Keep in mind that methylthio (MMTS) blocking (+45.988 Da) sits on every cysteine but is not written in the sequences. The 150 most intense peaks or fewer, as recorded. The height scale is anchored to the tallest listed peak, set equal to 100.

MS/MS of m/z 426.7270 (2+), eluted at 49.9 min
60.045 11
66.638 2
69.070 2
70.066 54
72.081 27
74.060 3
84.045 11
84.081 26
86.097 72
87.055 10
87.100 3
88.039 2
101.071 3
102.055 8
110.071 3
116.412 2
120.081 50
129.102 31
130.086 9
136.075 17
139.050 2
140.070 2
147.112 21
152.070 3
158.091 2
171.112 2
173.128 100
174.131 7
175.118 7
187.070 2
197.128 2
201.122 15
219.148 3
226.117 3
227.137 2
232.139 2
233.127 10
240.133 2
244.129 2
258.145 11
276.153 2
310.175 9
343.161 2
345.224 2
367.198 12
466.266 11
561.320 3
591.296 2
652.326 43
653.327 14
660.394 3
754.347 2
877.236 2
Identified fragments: 147.112 = y(1) +K | 310.175 = y(2) +Y | 367.198 = y(3) +G | 466.266 = y(4) +V | 652.326 = y(6) +GE | 201.122 = b(2) +SL | 258.145 = b(3) +G | 129.102 = y(1)-18 | 130.086 = y(1)-17 | 240.133 = b(3)-18 | 60.045 = a(1) | 173.128 = a(2) | 171.112 = int(LG) | 187.070 = int(GE) | 343.161 = int(GEVG) | 72.081 = imm(V) | 84.045 = imm(E-18) | 84.081 = imm(K-17) | 86.097 = imm(L/I) | 102.055 = imm(E) | 136.075 = imm(Y) | 87.100 = imm(L/I)+i | 174.131 = a(2)+i | 653.327 = y(6)+i
First choice: SLGEVGYK [very strong, 99%]
Chemical formula: C38H61N9O13; Calculated mass: 851.4389 Da; Precursor error: +0.7 ppm; Backbone bonds with an ion: 6 of 7; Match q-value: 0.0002; Taxon: Saccharomyces cerevisiae; Observed mass: 851.439 Da

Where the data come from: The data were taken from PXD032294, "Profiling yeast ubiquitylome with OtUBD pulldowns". This one is from Saccharomyces cerevisiae. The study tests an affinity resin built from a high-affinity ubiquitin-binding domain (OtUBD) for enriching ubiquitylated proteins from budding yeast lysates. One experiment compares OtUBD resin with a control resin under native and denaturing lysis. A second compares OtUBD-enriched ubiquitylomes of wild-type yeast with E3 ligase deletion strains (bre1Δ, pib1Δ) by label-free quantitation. Recorded for this sample: material: whole cell lysate, affinity pulldown eluate; medium: YPD; time: mid-exponential phase. Proteins were cut into peptides with trypsin. Mass spectrometer used: Q Exactive.